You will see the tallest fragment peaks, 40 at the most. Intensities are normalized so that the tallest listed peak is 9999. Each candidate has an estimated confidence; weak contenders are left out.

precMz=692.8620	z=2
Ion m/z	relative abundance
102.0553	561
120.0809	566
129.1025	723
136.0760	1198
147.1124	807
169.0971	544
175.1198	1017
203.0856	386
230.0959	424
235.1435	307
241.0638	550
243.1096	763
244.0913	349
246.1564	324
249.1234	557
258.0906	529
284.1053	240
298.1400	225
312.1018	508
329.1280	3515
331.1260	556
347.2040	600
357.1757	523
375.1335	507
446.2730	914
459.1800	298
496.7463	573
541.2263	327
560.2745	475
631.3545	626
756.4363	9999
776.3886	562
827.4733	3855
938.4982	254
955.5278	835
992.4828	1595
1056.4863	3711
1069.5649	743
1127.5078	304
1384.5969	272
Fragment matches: y1 +R (175.1198); y2 +A (246.1564); y3 +T (347.2040); y4 +V (446.2730); y7 +PNV (756.4363); y8 +A (827.4733); y9 +Q (955.5278); y9-NH3 (938.4982); b2-H2O (169.0971); b3-H2O (298.1400); b5-NH3 (541.2263); internal-NQ (243.1096); internal-EN (244.0913); internal-SEN (331.1260); internal-SENQ (459.1800); imm. E (102.0553)
Interpretation: VSENQAPNVVTAR (99%)
Mods: none; Calculated monoisotopic mass: 1383.7106 Da; Intensity explained: 51%; Bonds covered: 7 of 12; Protein match: Transmembrane protein (Tb11.01.5120, Q382I5); Residues: 242-254; Protein's organism: Trypanosoma brucei

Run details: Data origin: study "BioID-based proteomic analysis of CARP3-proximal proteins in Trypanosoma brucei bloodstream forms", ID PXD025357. The sample analysed here came from Trypanosoma brucei. Experimental condition: material: cells; time: bloodstream form. The peptides come from proteins digested with trypsin. Mass spectrometer: Q Exactive. Note that fragments of known charge are reported as if singly charged.